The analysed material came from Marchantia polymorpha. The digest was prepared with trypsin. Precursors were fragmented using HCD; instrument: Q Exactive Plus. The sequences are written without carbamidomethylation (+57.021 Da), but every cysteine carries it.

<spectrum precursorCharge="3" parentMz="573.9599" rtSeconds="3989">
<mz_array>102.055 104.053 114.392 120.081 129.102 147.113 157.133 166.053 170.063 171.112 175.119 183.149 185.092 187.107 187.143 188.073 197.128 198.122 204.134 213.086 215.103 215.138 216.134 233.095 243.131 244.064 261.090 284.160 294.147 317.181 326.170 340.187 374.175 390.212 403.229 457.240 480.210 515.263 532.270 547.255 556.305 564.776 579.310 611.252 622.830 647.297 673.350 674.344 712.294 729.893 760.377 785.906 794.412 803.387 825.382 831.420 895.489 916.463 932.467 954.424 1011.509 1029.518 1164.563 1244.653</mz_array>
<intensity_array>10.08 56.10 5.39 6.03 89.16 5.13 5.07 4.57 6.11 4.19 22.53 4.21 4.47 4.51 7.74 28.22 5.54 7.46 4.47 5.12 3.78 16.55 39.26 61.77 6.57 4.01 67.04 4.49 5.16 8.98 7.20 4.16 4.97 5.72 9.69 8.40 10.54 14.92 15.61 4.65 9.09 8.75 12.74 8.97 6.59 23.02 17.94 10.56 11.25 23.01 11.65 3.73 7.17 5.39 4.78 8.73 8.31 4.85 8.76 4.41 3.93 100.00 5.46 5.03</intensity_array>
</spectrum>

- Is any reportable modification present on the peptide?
  Yes, the following: oxidation on M14.

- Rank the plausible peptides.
  1. VDNKVPIEITMGEM[Oxidation]K: 99%

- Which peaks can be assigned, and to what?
  102.055: Imm-E
104.053: Imm-M
129.102: y1-18
147.113: y1
187.107: a2
215.103: b2
294.147: y2
457.240: b4
480.210: y4
547.255: y5-64
556.305: b5
611.252: y5
712.294: y6
825.382: y7
895.489: b8
954.424: y8
1164.563: y10
Looks chimeric with: MEITSKPTALDEIDR (3+), giving y1 175.119, b2 261.090, b3 374.175, y3 403.229, y4 532.270, y5 647.297, y6 760.377, y7 831.420, y8 932.467, y9 1029.518, y11 1244.653